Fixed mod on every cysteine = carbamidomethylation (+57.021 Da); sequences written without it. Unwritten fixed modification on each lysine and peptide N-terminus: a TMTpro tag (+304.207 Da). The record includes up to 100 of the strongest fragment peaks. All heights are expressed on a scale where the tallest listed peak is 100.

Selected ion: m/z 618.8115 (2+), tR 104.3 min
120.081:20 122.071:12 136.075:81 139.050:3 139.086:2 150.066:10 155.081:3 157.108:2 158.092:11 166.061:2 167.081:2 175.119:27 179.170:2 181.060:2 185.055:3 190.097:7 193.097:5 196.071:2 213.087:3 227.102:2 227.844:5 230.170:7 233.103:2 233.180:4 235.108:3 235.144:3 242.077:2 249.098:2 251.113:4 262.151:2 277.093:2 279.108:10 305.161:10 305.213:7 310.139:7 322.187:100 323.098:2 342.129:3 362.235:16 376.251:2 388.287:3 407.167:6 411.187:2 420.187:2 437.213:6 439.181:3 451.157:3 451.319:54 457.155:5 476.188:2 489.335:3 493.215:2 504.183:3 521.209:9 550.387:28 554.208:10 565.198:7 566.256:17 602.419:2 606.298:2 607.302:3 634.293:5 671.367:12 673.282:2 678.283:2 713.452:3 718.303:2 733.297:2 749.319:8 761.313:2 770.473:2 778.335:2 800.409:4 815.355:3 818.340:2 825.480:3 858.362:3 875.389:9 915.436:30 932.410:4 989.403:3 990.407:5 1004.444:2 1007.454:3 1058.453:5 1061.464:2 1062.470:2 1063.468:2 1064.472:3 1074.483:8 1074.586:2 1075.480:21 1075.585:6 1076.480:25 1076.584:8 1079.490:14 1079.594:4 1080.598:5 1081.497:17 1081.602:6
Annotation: 175.119 y1+ | 322.187 y2+ | 437.213 y3+ | 566.256 y4+ | 778.335 y6+ | 875.389 y7+ | 362.235 b1+ | 671.367 b4+ | 800.409 b5+ | 915.436 b6+ | 157.108 y1-H2O+ | 158.092 y1-NH3+ | 305.161 y2-NH3+ | 420.187 y3-NH3+ | 761.313 y6-NH3+ | 858.362 y7-NH3+ | 310.139 internal PPD | 342.129 internal PDE | 439.181 internal PPDE | 457.155 internal PDED | 554.208 internal PPDED | 120.081 immonium F | 305.213 whole tag
Rank 1: GPPDEDFR, almost certain
Modified residues: only the fixed ones | Formula: C48[13C]7H82N12[15N]2O18 | Monoisotopic mass: 1235.6107 Da | Precursor mass error: -1.8 ppm | Backbone bonds with an ion: 6 of 7 | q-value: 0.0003 | From protein: RNA-binding protein 12B (RBM12B, Q8IXT5) | Residues: 813-820 | Measured neutral mass: 1235.608 Da | Residues the ladder does not order: P3-D4

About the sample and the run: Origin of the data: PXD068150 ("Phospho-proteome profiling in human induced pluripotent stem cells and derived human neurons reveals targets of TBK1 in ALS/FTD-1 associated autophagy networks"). The sample was sourced from Homo sapiens. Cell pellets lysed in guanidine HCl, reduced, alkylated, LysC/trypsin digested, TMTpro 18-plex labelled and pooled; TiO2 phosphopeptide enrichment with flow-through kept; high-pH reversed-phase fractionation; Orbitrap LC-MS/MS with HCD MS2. Recorded for this sample: method: TMTpro 18-plex, Orbitrap HCD MS2. The enzyme used for digestion was trypsin. Fragmentation used: HCD.